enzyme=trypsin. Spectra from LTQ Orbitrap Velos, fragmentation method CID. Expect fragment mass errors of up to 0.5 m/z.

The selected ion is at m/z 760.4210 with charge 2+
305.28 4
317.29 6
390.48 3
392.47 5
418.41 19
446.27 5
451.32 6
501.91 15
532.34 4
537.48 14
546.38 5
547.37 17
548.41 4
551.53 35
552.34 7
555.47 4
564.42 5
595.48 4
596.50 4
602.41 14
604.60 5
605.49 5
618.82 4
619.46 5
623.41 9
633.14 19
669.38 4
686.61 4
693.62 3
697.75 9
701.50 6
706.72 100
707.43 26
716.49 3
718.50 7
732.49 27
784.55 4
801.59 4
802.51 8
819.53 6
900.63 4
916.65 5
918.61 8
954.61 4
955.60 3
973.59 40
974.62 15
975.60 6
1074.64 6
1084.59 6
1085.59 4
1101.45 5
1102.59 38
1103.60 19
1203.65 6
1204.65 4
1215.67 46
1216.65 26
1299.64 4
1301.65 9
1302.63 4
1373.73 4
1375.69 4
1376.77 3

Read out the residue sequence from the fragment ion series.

The precursor ion (m/z 760.4210, charge 2+) has a neutral mass of 1518.827 Da.

y series, read from the C-terminus, beginning at water plus a proton (19.018):
y? 317.29: +298.27 = a stretch of undetermined residues
y? 446.27: +128.98 = E
y? 602.41: +156.14 = tentatively R, or G + V, order unknown
y? 916.65: +314.24 = tentatively Q + W, order unknown
y? 973.59: +56.94 = G
y? 1102.59: +129.00 = E
Remainder from the last y ion to MH+: 417.24 = L/I with the terminal +304.21

Reading the b ions from the N-terminus, with a proton (1.007) as the start:
b1 418.41: +417.40 = L/I with the terminal +304.21
b2 547.37: +128.96 = E
b4 718.50: +171.13 = tentatively G + N, order unknown
b5 819.53: +101.03 = T
b6 918.61: +99.08 = V
b7 975.60: +56.99 = G
b8 1074.64: +99.04 = V
b9 1203.65: +129.01 = E
From the final b ion to the full peptide (MH+, water subtracted): 298.17 = a stretch of undetermined residues

Across the two ladders, b 718.50 to the complement of y 916.65: 114.31 = N

Partial sequence: [iTRAQ8plex]-LEGNTVGVE[298.27]. Any L could be I.

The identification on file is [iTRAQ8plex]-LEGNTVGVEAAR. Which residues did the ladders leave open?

298.27 = AAR (calculated 298.175)
Total: 1518.831 Da calculated, 1518.827 Da from the precursor.

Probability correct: 99%
Interpreted peaks:
y(3)+	317.29
a(1)+	390.48
b(1)+	418.41
y(4)+	446.27
b(2)+	547.37
b(2)+ 13C	548.41
y(6)+	602.41
b(4)+	718.50
y(8)-H2O+	784.55
b(5)-H2O+	801.59
b(5)+	819.53
b(6)-H2O+	900.63
y(9)+	916.65
b(6)+	918.61
y(10)+	973.59
y(10)+ 13C	974.62
b(7)+	975.60
b(8)+	1074.64
y(11)-H2O+	1084.59
y(11)+	1102.59
y(11)+ 13C	1103.60
b(9)+	1203.65
b(9)+ 13C	1204.65